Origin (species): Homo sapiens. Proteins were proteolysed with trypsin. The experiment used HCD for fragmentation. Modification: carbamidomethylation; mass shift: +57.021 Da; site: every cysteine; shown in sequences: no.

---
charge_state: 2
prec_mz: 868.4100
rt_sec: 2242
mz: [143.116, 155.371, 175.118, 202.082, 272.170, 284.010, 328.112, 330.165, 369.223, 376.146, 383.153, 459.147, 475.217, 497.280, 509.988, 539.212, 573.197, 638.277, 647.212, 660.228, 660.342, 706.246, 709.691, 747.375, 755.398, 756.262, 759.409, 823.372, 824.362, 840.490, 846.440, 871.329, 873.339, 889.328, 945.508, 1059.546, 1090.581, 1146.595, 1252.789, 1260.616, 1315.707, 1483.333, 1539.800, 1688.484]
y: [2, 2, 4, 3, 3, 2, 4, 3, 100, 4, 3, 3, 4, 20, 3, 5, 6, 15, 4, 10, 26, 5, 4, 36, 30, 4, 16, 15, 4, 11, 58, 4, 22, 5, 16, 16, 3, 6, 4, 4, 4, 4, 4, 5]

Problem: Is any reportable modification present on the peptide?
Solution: No.

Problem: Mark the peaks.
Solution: 369.223: y3+, 846.440: y7+, 660.342: y5+, 873.339: b8-NH3+, 497.280: y4+, 1059.546: y9+, 945.508: y8+, 759.409: y6+, 660.228: b6-NH3+, 1146.595: y10+, 573.197: b5-NH3+, 1260.616: y11+, 175.118: y1+, 328.112: b3-NH3+, 202.082: int(NS), 459.147: b4-NH3+, 272.170: y2+

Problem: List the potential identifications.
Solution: QESMNSNVSVYQPPR [very high, 99%]

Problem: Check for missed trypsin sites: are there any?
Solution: No missed sites.

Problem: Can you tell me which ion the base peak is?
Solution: Identity of m/z 369.223: y3+ - the last 3 residues (PPR), charge 1+.

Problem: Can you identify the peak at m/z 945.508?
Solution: The peak at m/z 945.508 is y8+: the last 8 residues (VSVYQPPR), charge 1+.